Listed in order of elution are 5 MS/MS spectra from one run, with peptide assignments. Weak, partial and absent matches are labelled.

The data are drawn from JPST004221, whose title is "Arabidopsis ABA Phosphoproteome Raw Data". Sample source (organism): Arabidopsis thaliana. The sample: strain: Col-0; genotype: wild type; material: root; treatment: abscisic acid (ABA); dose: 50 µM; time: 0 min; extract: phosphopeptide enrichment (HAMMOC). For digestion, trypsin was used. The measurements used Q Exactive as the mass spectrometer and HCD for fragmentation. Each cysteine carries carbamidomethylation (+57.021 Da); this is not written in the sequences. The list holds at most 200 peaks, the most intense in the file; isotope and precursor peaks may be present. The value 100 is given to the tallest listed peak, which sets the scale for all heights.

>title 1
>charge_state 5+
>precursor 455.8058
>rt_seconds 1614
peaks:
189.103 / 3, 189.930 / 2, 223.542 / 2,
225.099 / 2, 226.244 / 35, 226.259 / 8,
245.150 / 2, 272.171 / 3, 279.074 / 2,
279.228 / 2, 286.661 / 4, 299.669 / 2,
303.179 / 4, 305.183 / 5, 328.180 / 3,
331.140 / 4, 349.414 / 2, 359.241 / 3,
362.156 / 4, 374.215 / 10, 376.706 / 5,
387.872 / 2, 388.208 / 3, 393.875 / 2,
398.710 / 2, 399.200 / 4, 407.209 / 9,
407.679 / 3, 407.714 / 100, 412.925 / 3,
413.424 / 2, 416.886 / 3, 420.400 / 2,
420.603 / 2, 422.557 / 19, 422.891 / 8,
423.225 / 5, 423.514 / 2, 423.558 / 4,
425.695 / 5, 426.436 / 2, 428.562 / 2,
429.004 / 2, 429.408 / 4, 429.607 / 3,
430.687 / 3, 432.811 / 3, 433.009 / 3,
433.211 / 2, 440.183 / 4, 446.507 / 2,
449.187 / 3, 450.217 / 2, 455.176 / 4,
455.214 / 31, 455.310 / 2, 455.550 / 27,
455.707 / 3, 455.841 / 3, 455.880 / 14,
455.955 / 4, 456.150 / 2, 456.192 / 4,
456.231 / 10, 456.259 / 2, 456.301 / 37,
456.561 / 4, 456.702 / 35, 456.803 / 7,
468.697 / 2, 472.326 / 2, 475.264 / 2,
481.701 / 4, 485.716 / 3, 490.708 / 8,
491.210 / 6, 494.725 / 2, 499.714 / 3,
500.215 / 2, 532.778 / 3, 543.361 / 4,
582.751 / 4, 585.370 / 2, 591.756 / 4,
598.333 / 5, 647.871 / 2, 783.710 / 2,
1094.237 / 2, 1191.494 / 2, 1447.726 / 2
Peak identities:
303.179	y3
374.215	y4
475.264	y5
286.661	y6 2+
425.695	y8 2+
225.099	b2
362.156	b3
449.187	b8 2+
499.714	b9 2+
591.756	b11 2+
328.180	y7-H3PO4 2+
376.706	y8-H3PO4 2+
440.183	b8-H2O 2+
490.708	b9-H2O 2+
582.751	b11-H2O 2+
491.210	b9-H2O 2+ isotope
500.215	b9 2+ isotope
Proposed peptide: HSHHHSSSTPSAATPT[Phospho]PTAGAR
Probability: 0.98
Other candidates: n/a
Matched intensity: 13%
Observed mass: 2273.993 Da

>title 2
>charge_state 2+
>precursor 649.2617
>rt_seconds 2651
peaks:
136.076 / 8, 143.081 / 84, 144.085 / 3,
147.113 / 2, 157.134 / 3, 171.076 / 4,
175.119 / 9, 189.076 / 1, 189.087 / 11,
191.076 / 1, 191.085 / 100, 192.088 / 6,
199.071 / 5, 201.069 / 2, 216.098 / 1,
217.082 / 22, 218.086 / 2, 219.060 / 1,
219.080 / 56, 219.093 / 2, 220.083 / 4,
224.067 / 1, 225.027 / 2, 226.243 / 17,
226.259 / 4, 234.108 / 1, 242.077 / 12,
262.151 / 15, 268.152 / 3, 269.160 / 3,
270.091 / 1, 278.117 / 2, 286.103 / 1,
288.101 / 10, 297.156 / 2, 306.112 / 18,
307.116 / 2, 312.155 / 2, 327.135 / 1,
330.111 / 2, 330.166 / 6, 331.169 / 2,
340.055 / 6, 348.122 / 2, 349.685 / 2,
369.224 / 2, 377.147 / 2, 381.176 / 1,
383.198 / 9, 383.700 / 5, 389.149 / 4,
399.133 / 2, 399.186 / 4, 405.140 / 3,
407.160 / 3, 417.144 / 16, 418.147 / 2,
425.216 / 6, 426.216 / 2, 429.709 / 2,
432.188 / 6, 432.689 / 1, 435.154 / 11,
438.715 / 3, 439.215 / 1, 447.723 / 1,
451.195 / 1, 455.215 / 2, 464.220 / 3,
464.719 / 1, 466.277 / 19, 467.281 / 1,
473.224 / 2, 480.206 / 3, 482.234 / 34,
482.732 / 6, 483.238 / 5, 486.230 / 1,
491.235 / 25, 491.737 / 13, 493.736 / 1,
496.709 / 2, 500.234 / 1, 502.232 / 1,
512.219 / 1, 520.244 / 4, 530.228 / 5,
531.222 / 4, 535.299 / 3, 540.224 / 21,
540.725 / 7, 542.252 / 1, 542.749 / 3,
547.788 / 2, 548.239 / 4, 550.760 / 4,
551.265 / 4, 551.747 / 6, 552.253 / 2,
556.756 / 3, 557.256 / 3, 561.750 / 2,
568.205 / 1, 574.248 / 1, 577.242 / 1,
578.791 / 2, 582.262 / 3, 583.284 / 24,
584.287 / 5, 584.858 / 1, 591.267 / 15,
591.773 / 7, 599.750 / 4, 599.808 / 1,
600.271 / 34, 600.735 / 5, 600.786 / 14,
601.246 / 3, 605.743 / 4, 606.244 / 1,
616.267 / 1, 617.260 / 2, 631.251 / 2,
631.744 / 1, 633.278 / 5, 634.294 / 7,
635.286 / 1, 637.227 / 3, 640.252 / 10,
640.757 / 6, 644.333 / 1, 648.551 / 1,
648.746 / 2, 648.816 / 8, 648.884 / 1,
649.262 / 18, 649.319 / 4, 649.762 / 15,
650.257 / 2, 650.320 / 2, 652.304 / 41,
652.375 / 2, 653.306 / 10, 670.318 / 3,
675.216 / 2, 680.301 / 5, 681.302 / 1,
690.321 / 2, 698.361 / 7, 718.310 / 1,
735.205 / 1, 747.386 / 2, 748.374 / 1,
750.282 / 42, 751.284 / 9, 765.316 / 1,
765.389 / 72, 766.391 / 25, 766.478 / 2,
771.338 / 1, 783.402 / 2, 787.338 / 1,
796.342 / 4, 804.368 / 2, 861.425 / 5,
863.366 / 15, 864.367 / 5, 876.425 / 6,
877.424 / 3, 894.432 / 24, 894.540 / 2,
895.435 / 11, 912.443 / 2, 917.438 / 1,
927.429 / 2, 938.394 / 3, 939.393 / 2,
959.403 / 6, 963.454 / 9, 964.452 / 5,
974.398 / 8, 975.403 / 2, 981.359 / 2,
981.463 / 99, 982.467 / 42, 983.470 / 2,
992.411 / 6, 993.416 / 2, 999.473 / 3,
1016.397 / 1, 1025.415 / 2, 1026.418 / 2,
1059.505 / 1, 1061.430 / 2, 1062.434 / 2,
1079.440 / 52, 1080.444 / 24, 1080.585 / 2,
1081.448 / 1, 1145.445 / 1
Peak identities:
175.119	y1
262.151	y2
425.216	y3
482.234	y4
583.284	y5
750.282	y6
863.366	y7
432.188	y7 2+
992.411	y8
496.709	y8 2+
1079.440	y9
540.224	y9 2+
605.743	y10 2+
219.080	b2
306.112	b3
435.154	b4
548.239	b5
464.220	y4-H2O
652.304	y6-H3PO4
765.389	y7-H3PO4
383.198	y7-H3PO4 2+
894.432	y8-H3PO4
974.398	y8-H2O
447.723	y8-H3PO4 2+
981.463	y9-H3PO4
1061.430	y9-H2O
491.235	y9-H3PO4 2+
531.222	y9-H2O 2+
556.756	y10-H3PO4 2+
201.069	b2-H2O
288.101	b3-H2O
417.144	b4-H2O
530.228	b5-H2O
617.260	b6-H3PO4
718.310	b7-H3PO4
938.394	b9-H3PO4
191.085	a2
278.117	a3
407.160	a4
520.244	a5
600.271	p-H3PO4 2+
640.252	p-H2O 2+
649.262	p 2+
189.087	SE-CO internal
199.071	SE-H2O internal
217.082	SE internal
312.155	SEL-H2O internal
330.111	MSE-H2O internal
330.166	SEL internal
348.122	MSE internal
136.076	Y immonium
192.088	a2 isotope
218.086	SE internal isotope
220.083	b2 isotope
307.116	b3 isotope
331.169	SEL internal isotope
383.700	y7-H3PO4 2+ isotope
418.147	b4-H2O isotope
426.216	y3 isotope
432.689	y7 2+ isotope
483.238	y4 isotope
491.737	y9-H3PO4 2+ isotope
540.725	y9 2+ isotope
557.256	y10-H3PO4 2+ isotope
584.287	y5 isotope
606.244	y10 2+ isotope
640.757	p-H2O 2+ isotope
649.762	p 2+ isotope
653.306	y6-H3PO4 isotope
751.284	y6 isotope
766.391	y7-H3PO4 isotope
864.367	y7 isotope
895.435	y8-H3PO4 isotope
939.393	b9-H3PO4 isotope
975.403	y8-H2O isotope
982.467	y9-H3PO4 isotope
983.470	y9-H3PO4 2nd isotope
993.416	y8 isotope
1062.434	y9-H2O isotope
1080.444	y9 isotope
1081.448	y9 2nd isotope
Proposed peptide: SMSELS[Phospho]TGYSR
Probability: 0.99
Other candidates: n/a
Matched intensity: 71%
Observed mass: 1296.509 Da

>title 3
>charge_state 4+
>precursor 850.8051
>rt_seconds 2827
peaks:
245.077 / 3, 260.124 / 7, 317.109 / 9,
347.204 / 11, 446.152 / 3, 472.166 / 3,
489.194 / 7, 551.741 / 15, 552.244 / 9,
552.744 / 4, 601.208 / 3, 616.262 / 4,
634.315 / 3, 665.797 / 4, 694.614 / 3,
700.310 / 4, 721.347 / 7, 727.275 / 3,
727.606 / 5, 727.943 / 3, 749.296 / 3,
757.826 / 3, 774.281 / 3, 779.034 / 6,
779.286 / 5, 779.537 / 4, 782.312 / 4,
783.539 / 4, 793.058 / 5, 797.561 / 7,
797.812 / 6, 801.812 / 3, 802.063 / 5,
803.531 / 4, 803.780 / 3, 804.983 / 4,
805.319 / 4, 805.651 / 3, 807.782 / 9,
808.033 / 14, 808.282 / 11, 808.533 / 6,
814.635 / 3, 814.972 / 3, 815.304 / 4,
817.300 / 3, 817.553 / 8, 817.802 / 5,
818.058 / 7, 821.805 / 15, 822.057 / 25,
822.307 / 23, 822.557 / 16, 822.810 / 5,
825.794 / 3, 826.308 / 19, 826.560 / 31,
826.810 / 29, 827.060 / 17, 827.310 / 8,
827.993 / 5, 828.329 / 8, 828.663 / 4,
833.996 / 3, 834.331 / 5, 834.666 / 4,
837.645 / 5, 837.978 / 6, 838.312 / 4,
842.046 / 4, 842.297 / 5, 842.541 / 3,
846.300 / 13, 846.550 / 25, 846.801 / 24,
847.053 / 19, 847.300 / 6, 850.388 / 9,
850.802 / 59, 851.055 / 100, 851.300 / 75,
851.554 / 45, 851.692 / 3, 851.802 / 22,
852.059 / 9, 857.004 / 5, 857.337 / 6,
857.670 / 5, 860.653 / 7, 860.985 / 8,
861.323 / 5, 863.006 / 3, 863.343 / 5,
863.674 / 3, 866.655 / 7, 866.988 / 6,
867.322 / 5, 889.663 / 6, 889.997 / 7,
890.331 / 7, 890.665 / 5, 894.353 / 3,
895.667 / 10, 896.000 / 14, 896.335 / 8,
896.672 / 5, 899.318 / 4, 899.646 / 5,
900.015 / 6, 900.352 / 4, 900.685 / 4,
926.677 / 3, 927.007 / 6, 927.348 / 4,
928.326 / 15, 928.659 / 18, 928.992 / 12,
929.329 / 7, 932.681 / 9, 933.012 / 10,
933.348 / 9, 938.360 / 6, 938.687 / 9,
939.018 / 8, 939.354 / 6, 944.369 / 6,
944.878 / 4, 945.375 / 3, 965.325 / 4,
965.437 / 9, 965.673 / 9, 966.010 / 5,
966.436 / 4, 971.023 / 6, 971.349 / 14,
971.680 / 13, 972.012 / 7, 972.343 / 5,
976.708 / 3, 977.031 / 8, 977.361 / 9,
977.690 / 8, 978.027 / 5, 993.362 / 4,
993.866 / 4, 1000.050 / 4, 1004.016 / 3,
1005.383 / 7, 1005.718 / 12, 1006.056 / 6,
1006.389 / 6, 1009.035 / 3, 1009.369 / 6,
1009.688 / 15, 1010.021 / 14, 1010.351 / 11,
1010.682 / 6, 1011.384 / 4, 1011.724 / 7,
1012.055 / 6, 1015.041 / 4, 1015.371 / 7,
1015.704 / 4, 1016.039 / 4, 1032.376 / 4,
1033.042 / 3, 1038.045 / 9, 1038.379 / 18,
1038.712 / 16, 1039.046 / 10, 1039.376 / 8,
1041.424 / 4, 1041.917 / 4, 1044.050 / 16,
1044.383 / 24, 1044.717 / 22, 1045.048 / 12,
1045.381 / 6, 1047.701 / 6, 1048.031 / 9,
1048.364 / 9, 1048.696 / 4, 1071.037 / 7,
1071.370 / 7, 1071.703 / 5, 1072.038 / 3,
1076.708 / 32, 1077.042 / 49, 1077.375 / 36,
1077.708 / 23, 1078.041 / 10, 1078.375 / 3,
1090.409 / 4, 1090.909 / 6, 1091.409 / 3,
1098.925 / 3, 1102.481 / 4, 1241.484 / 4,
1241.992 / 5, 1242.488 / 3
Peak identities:
347.204	y3
634.315	y6
721.347	y7
1102.481	y10
551.741	y10 2+
616.262	y11 2+
665.797	y12 2+
749.296	y13 2+
993.362	y17 2+
1090.409	y19 2+
727.275	y19 3+
814.635	y21 3+
928.326	y24 3+
971.349	y25 3+
1009.688	y26 3+
1047.701	y27 3+
1076.708	y28 3+
807.782	y28 4+
260.124	b3
489.194	b5
700.310	y13-H3PO4 2+
757.826	y14-H3PO4 2+
797.812	y14-H2O 2+
944.369	y17-H3PO4 2+
1041.424	y19-H3PO4 2+
1098.925	y20-H3PO4 2+
472.166	b5-NH3
601.208	b6-NH3
826.308	p-H3PO4 4+
846.300	p-H2O 4+
846.550	p-NH3 4+
850.802	p 4+
317.109	SND internal
446.152	SNDE internal
552.244	y10 2+ isotope
552.744	y10 2+ 2nd isotope
727.606	y19 3+ isotope
727.943	y19 3+ 2nd isotope
808.033	y28 4+ isotope
808.282	y28 4+ 2nd isotope
808.533	y28 4+ 3rd isotope
814.972	y21 3+ isotope
815.304	y21 3+ 2nd isotope
826.560	p-H3PO4 4+ isotope
826.810	p-H3PO4 4+ 2nd isotope
827.060	p-H3PO4 4+ 3rd isotope
846.801	p-NH3 4+ isotope
847.053	p-NH3 4+ 2nd isotope
847.300	p-NH3 4+ 3rd isotope
851.055	p 4+ isotope
851.300	p 4+ 2nd isotope
851.554	p 4+ 3rd isotope
928.659	y24 3+ isotope
928.992	y24 3+ 2nd isotope
929.329	y24 3+ 3rd isotope
944.878	y17-H3PO4 2+ isotope
945.375	y17-H3PO4 2+ 2nd isotope
971.680	y25 3+ isotope
972.012	y25 3+ 2nd isotope
972.343	y25 3+ 3rd isotope
993.866	y17 2+ isotope
1010.021	y26 3+ isotope
1010.351	y26 3+ 2nd isotope
1010.682	y26 3+ 3rd isotope
1041.917	y19-H3PO4 2+ isotope
1048.031	y27 3+ isotope
1048.364	y27 3+ 2nd isotope
1048.696	y27 3+ 3rd isotope
1077.042	y28 3+ isotope
1077.375	y28 3+ 2nd isotope
1077.708	y28 3+ 3rd isotope
1090.909	y19 2+ isotope
1091.409	y19 2+ 2nd isotope
Proposed peptide: TASNDES[Phospho]SSFDGHDEEDS[Phospho]VEHDESTADTAR
Probability: 0.35
Other candidates: TASNDESS[Phospho]SFDGHDEEDS[Phospho]VEHDESTADTAR (prob. 0.30); TASNDESSS[Phospho]FDGHDEEDS[Phospho]VEHDESTADTAR (prob. 0.30)
Positional isomers that this scan does not fully resolve.
Observed mass: 3399.191 Da

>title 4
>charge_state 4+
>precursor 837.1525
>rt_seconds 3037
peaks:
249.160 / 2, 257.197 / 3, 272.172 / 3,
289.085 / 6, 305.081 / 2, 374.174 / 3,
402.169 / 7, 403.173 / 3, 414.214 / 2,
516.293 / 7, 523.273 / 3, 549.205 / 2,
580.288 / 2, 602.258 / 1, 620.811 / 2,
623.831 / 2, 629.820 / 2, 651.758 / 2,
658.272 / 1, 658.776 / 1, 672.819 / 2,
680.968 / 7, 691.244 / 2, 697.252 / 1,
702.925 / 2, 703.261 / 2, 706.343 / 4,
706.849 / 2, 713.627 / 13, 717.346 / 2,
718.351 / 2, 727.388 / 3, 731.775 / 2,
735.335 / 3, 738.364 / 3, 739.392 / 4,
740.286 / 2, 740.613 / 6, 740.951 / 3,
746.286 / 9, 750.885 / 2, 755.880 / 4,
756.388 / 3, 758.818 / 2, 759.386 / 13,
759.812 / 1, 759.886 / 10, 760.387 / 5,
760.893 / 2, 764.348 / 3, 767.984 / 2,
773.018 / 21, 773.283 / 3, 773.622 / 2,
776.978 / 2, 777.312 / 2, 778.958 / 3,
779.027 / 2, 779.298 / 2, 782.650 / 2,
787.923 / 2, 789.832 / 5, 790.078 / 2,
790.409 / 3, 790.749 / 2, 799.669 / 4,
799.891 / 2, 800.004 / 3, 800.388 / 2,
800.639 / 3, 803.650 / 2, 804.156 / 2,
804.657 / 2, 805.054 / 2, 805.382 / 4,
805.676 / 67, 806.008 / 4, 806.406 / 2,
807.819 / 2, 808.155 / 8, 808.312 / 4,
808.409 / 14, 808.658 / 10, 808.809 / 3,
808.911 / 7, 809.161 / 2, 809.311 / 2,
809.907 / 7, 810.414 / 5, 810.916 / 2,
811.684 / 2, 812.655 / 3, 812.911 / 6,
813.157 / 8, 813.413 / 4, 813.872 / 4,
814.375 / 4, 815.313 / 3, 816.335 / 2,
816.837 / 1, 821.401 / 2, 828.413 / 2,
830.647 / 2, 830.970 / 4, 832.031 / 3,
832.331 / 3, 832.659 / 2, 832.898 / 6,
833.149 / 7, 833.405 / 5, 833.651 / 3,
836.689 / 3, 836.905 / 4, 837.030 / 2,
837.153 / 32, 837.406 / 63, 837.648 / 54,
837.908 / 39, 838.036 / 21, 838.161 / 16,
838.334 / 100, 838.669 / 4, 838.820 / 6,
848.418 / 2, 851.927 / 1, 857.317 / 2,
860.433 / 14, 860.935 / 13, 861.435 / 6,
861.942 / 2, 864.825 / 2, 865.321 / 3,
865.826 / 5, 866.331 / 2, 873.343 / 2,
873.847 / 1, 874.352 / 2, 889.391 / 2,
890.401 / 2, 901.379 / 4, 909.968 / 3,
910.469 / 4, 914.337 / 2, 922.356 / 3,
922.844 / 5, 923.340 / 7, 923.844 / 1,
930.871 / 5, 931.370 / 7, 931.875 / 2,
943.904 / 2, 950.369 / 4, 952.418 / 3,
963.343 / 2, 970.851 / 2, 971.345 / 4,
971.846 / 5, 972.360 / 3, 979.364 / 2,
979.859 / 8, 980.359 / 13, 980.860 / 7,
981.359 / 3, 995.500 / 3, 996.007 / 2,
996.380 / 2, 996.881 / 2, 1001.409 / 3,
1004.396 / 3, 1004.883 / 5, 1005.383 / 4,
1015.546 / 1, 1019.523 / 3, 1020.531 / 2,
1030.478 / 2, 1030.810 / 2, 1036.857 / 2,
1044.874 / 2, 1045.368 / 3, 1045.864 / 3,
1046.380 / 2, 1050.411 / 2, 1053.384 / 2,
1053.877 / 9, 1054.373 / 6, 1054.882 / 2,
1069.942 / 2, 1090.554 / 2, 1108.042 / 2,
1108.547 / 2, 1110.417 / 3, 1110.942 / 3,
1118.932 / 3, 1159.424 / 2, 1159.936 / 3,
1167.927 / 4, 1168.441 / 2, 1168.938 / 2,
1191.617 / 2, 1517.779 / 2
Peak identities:
1019.523	y9
1090.554	y10
759.386	y14 2+
860.433	y16 2+
909.968	y17 2+
995.500	y19 2+
1030.478	y30 3+
257.197	b2
813.872	b16 2+
805.382	b24 3+
727.388	y6-NH3
851.927	y16-NH3 2+
629.820	b13-H3PO4 2+
812.655	p-H3PO4 4+
832.898	p-NH3 4+
837.153	p 4+
759.886	y14 2+ isotope
760.387	y14 2+ 2nd isotope
760.893	y14 2+ 3rd isotope
812.911	p-H3PO4 4+ isotope
813.157	p-H3PO4 4+ 2nd isotope
813.413	p-H3PO4 4+ 3rd isotope
814.375	b16 2+ isotope
833.149	p-NH3 4+ isotope
833.405	p-NH3 4+ 2nd isotope
833.651	p-NH3 4+ 3rd isotope
837.406	p 4+ isotope
860.935	y16 2+ isotope
861.435	y16 2+ 2nd isotope
861.942	y16 2+ 3rd isotope
910.469	y17 2+ isotope
996.007	y19 2+ isotope
1020.531	y9 isotope
1030.810	y30 3+ isotope
Proposed peptide: KKPEAS[Phospho]LSSSSSSGNVTTPTQTASTSHLM[Oxidation]TVK
Probability: 0.15
Other candidates: KKPEASLS[Phospho]SSSSSGNVTTPTQTASTSHLM[Oxidation]TVK (prob. 0.15); KKPEASLSS[Phospho]SSSSGNVTTPTQTASTSHLM[Oxidation]TVK (prob. 0.10); KKPEASLSSSS[Phospho]SSGNVTTPTQTASTSHLM[Oxidation]TVK (prob. 0.10); other (prob. 0.50)
Positional isomers that this scan does not fully resolve.
Observed mass: 3344.581 Da

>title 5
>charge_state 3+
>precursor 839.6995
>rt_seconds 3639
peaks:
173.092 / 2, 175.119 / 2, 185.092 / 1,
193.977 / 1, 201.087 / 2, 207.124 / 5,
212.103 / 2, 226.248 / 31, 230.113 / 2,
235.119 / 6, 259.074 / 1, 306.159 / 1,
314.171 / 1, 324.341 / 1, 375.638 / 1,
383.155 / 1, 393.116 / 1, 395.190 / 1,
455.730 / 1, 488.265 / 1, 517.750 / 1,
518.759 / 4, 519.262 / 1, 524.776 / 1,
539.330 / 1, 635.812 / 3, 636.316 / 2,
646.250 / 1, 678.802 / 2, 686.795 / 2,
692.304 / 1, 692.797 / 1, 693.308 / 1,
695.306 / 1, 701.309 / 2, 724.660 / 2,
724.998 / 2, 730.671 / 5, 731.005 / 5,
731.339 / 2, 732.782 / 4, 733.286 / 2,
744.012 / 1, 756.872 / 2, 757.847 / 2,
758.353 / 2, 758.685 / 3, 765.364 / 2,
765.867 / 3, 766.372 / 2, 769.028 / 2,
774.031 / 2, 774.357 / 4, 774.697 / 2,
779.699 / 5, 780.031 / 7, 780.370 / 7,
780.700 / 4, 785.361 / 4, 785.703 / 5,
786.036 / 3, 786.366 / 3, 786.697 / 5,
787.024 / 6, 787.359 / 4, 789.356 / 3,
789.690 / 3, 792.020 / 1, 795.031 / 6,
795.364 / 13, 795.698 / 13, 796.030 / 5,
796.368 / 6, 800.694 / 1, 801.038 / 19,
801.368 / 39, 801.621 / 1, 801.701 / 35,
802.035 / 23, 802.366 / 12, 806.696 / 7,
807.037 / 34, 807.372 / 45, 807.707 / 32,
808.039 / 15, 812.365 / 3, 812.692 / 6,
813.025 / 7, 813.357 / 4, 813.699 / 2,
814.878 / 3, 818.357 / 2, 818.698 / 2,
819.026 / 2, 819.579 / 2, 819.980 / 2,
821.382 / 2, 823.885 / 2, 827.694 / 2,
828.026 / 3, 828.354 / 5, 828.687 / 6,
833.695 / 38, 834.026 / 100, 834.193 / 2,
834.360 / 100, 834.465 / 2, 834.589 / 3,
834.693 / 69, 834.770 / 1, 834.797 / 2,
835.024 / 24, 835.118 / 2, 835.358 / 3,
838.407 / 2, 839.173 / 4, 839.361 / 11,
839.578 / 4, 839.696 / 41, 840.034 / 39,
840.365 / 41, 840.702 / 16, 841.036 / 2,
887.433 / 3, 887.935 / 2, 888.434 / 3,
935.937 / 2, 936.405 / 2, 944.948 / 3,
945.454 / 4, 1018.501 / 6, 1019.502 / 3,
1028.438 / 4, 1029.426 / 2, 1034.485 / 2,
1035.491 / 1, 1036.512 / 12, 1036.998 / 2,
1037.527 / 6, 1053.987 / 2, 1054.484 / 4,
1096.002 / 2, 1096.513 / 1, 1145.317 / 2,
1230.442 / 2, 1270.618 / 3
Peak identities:
175.119	y1
306.159	y2
1036.512	y10
518.759	y10 2+
1270.618	y12
635.812	y12 2+
765.867	y14 2+
887.433	y16 2+
944.948	y17 2+
1053.987	y19 2+
230.113	b2
488.265	y4-H2O
821.382	y8-NH3
1018.501	y10-H2O
756.872	y14-H2O 2+
814.878	y15-NH3 2+
935.937	y17-H2O 2+
212.103	b2-H2O
393.116	b3-H2O
646.250	b6-H3PO4
1230.442	b10-NH3
692.304	b12-H3PO4 2+
732.782	b12-NH3 2+
807.037	p-H3PO4 3+
833.695	p-H2O 3+
834.026	p-NH3 3+
839.696	p 3+
207.124	PH-CO internal
235.119	PH internal
519.262	y10 2+ isotope
636.316	y12 2+ isotope
733.286	b12-NH3 2+ isotope
766.372	y14 2+ isotope
807.372	p-H3PO4 3+ isotope
807.707	p-H3PO4 3+ 2nd isotope
808.039	p-H3PO4 3+ 3rd isotope
834.360	p-NH3 3+ isotope
834.693	p-NH3 3+ 2nd isotope
835.024	p-NH3 3+ 3rd isotope
840.034	p 3+ isotope
840.365	p 3+ 2nd isotope
840.702	p 3+ 3rd isotope
887.935	y16 2+ isotope
888.434	y16 2+ 2nd isotope
945.454	y17 2+ isotope
1019.502	y10-H2O isotope
1054.484	y19 2+ isotope
Proposed peptide: QTT[Phospho]SMDKDM[Oxidation]IPHPTSGSTLSMR
Probability: 0.75
Other candidates: QT[Phospho]TSMDKDM[Oxidation]IPHPTSGSTLSMR (prob. 0.05); other (prob. 0.20)
Positional isomers that this scan does not fully resolve.
Observed mass: 2516.077 Da